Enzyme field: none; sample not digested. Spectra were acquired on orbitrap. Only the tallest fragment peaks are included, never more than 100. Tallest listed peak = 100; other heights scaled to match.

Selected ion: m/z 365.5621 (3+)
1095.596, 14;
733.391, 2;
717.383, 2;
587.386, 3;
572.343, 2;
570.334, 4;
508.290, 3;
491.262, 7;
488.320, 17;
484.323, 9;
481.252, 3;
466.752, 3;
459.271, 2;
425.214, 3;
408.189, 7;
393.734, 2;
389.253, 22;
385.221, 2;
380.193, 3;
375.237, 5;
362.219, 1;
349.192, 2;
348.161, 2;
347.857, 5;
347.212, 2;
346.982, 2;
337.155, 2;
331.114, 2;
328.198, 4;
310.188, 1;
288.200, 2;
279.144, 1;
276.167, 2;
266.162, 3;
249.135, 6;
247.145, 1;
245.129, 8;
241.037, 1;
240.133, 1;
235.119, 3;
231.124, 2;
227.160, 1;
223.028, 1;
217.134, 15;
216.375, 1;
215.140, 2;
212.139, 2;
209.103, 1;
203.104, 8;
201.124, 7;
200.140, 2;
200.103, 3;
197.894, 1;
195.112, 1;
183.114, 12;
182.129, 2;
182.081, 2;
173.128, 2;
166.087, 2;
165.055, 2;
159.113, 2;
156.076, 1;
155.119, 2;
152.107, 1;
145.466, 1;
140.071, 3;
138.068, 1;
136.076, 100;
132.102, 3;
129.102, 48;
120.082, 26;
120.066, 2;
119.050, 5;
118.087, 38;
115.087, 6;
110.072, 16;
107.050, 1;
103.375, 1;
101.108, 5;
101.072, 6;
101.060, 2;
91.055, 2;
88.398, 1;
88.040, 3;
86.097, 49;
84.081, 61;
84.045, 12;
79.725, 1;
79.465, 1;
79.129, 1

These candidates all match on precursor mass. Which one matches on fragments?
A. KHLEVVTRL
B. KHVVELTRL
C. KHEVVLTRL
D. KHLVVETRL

A. Matched b and y ions per candidate: 7 for A, 4 for B, 4 for C and 4 for D.

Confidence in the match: 99%
Annotated peaks:
imm E-H2O: 84.045
imm K-NH3: 84.081
imm L/I: 86.097
a1: 101.108
imm H: 110.072
y1: 132.102
b2-NH3: 249.135
b2: 266.162
y2: 288.200
b3-NH3: 362.219
HLE internal: 380.193
y3: 389.253
y4: 488.320
b4-NH3: 491.262
b4: 508.290
y5: 587.386